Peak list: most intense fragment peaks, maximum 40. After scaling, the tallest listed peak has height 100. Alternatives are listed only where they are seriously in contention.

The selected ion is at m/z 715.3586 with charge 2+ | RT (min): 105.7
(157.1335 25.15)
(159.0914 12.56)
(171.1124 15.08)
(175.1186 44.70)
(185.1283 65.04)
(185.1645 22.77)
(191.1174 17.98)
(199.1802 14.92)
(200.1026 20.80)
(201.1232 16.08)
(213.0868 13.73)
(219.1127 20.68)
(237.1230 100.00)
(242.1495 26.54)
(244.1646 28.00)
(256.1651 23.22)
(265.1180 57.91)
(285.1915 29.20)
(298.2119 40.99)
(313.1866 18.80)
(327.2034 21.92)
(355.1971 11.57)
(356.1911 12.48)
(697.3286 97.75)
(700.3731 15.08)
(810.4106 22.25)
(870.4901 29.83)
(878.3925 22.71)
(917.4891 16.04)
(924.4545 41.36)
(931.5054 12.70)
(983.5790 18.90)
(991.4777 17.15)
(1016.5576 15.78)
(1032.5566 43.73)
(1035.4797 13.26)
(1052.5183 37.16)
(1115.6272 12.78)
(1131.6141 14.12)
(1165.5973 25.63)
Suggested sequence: TYLQNLPYFDR [99%]
PTMs: none; Elemental formula: C67H96N16O19; Calculated mass: 1428.7038 Da; Precursor error: -0.8 ppm; Matched intensity: 41%; Residues the ladder does not order: T1-Y2, P7-D10
Explained peaks: {"y1": 175.1186, "a2": 237.1230, "b2": 265.1180, "internal-LQN": 356.1911, "y5": 697.3286, "y6": 810.4106, "y7": 924.4545, "y8-NH3": 1035.4797, "y8": 1052.5183, "y9": 1165.5973}

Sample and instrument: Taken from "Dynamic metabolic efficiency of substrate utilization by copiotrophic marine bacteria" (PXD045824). Organisms in this study: Alteromonas macleodii and Ruegeria pomeroyi DSS-3. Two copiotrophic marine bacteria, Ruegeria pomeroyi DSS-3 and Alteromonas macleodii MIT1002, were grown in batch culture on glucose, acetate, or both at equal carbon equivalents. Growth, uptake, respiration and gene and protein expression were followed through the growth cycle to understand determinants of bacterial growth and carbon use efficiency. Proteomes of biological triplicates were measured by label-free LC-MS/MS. Experimental condition: strain: DSS-3; material: cells; medium: acetate. The proteins were cleaved with trypsin. Measured on Orbitrap Fusion.